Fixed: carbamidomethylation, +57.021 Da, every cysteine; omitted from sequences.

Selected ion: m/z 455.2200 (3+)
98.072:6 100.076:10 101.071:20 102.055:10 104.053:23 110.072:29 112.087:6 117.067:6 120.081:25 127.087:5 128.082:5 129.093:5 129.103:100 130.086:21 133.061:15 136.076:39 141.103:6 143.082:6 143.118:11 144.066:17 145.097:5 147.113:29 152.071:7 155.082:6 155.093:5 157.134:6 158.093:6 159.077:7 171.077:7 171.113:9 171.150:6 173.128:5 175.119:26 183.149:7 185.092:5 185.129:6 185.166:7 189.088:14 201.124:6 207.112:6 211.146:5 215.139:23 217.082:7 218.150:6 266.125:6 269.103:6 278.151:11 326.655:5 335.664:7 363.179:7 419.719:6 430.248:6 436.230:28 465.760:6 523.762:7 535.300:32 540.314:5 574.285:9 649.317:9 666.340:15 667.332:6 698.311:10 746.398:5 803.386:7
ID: DTTKDHMVFNR
Match confidence: 0.99
Alternatives: none in contention
Modifications: none | Elemental formula: C57H90N18O19S | Intensity explained: 32% | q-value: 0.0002 | Taxon: Anaerostipes caccae | Precursor neutral mass: 1362.638 Da
Ion assignments: 175.119 (y1) | 436.230 (y3) | 535.300 (y4) | 666.340 (y5) | 523.762 (y8^2) | 574.285 (y9^2) | 217.082 (b2) | 698.311 (b6) | 158.093 (y1-17) | 649.317 (y5-17) | 189.088 (a2) | 104.053 (immonium M) | 110.072 (immonium H) | 112.087 (immonium R-17) | 120.081 (immonium F)

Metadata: Species listed for the study: Anaerostipes caccae and Pseudoramibacter alactolyticus. Proteomics of the chain-elongating bacteria Pseudoramibacter alactolyticus and Anaerostipes caccae grown on lactate with added acetate. For P. alactolyticus, the effect of leaving out acetate on the soluble proteome was also tested by comparing cultures grown on lactate with and without acetate. Conditions of this sample: material: cells; time: mid-exponential phase. Digest: trypsin. Fragment spectra were generated by HCD and measured on Q Exactive.